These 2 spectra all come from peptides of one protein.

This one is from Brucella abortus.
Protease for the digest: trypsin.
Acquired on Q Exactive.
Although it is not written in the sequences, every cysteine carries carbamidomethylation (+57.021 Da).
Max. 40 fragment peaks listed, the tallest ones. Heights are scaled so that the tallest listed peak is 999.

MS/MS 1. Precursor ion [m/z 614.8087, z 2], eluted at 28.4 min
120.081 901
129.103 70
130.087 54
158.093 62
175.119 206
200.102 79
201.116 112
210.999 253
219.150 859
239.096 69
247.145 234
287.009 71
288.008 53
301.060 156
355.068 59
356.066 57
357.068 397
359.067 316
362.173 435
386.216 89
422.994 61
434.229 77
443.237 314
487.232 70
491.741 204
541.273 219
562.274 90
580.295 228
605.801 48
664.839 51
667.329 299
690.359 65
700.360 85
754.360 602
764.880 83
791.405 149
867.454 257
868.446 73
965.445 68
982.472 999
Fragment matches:
120.081	Imm-F
158.093	y1-NH3
175.119	y1
219.150	a2
247.145	b2
362.173	b3
386.216	y3
434.229	y8^2+
443.237	y4
491.741	y9^2+
541.273	y10^2+
580.295	y5
605.801	prec-H2O^2+
667.329	y6
754.360	y7
867.454	y8
965.445	y9-NH3
982.472	y9
Proposed peptide: FVDLSSHGPNR (99%)

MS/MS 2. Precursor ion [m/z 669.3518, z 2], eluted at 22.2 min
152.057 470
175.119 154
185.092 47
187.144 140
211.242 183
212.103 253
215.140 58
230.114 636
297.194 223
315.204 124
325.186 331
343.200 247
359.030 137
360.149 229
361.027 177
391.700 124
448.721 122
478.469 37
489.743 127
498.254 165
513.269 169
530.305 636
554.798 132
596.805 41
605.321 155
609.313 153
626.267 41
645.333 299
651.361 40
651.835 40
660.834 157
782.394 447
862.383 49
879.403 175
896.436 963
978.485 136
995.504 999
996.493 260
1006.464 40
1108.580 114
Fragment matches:
175.119	y1
187.144	TI-CO internal
212.103	b3-H2O
215.140	TI internal
230.114	b3
315.204	a4
325.186	b4-H2O
343.200	b4
391.700	y7^2+
448.721	y8^2+
489.743	y9-NH3^2+
498.254	y9^2+
530.305	y5
554.798	y10^2+
596.805	y11-NH3^2+
605.321	y11^2+
645.333	y6
660.834	prec-NH3^2+
782.394	y7
879.403	y8-NH3
896.436	y8
995.504	y9
1108.580	y10
Proposed peptide: GATIVNHDGIGQR (99%)

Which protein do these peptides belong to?
PyrC-1, dihydroorotase, multifunctional complex type protein (pyrC-1, Q57E74).

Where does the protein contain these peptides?
GATIVNHDGIGQR (11-23), FVDLSSHGPNR (348-358).

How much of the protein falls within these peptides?
Residue count: 24 covered of 444 total (5%).